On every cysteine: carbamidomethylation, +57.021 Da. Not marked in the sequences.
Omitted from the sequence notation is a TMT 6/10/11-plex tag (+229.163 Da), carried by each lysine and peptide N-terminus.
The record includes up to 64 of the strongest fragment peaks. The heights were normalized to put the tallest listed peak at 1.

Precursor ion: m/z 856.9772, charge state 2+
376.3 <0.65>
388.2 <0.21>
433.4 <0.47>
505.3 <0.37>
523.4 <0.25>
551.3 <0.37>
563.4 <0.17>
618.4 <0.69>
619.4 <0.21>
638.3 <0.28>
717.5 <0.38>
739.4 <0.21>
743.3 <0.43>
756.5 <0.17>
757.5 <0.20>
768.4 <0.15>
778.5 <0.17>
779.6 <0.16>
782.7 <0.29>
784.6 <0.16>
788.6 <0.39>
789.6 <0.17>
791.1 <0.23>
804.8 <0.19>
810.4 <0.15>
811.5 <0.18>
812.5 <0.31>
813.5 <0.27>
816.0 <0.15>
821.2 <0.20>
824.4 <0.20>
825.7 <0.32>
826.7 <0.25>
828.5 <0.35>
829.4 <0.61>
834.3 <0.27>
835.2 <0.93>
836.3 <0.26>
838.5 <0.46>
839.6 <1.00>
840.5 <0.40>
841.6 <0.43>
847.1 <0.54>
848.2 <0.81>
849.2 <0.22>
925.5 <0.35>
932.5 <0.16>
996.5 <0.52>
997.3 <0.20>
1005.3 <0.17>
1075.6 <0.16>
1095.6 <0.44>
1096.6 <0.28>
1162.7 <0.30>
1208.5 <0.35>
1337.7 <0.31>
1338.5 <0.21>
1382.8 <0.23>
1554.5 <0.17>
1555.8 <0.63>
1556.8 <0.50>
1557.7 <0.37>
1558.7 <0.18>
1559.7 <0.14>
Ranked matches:
* TGYSTDAAVLEK | confident
Mods: only the fixed ones | Calculated mass: 1711.9398 Da | Share of listed intensity explained: 40% | Neutral mass: 1711.940 Da | Order not fixed by the main ion series: D6-A7
Explained peaks: 376.3 (y1) | 388.2 (b2) | 505.3 (y2) | 523.4 (a3) | 551.3 (b3) | 618.4 (y3) | 619.4 (y3 isotope) | 638.3 (b4) | 717.5 (y4) | 739.4 (b5) | 788.6 (y5) | 789.6 (y5 isotope) | 848.2 (p-H2O++) | 925.5 (b7) | 996.5 (b8) | 997.3 (b8 isotope) | 1075.6 (y8) | 1095.6 (b9) | 1096.6 (b9 isotope) | 1162.7 (y9) | 1208.5 (b10) | 1337.7 (b11) | 1338.5 (b11 isotope) | 1382.8 (y11)

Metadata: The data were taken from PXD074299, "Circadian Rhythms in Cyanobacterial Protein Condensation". This sample is of Synechococcus elongatus PCC 7942 = FACHB-805 origin. Pellet and supernatant proteins chloroform-methanol extracted, trypsin digested, TMT labelled and fractionated; nano C18 Reprosil column, 180 min ACN gradient, Orbitrap Fusion Lumos DDA top20 HCD. Recorded for this sample: strain: PCC 7942; time: dawn; extract: soluble supernatant fraction. The digesting enzyme was trypsin. The peptide ions were fragmented by CID; the mass spectrometer was Orbitrap Fusion Lumos. MS2 resolution: low (0.5 m/z tolerance).